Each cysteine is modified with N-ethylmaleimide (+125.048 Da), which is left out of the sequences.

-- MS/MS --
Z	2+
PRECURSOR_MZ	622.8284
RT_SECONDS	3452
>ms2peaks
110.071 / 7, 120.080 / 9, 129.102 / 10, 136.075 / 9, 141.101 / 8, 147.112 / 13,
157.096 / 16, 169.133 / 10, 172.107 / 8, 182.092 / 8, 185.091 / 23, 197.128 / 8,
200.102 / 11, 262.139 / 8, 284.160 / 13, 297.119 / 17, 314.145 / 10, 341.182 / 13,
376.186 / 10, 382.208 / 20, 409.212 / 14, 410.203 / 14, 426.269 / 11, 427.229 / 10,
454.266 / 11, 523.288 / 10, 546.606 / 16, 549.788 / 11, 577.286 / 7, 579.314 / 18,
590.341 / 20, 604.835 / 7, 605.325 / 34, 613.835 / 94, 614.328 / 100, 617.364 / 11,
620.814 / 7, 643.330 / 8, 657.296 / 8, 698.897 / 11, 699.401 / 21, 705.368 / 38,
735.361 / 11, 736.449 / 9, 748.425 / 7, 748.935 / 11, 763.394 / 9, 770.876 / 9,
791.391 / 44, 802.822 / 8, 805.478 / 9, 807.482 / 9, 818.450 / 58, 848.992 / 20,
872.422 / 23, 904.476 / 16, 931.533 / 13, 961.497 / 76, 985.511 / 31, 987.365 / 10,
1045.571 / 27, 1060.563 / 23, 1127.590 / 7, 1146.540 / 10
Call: SPVGLGEPVFDK, 99%
Modified residues: none
Theoretical neutral mass: 1243.6449 Da
Error: -2.1 ppm
Intensity explained: 32%
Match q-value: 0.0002
Measured neutral mass: 1243.642 Da
Residues whose order the peaks leave open: G6-E7, P8-V9
Annotated peaks:
y1 147.112
y2 262.139
y3 409.212
y5 605.325
y7 791.391
y8 904.476
y9 961.497
y10 1060.563
y11(2+) 579.314
b2 185.091
b3 284.160
b4 341.182
b5 454.266
y1-H2O 129.102
a2 157.096
a5 426.269
internal PV-CO 169.133
internal PV 197.128
immonium F 120.080

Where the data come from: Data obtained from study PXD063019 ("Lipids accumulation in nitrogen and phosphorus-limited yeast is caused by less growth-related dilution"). Species listed for the study: Yarrowia lipolytica and Rhodotorula toruloides. Recorded for this sample: strain: IFO0880; material: cells; method: label-free data-dependent acquisition, Orbitrap Fusion Lumos. Digestion protease: trypsin. For these spectra the fragmentation method was HCD.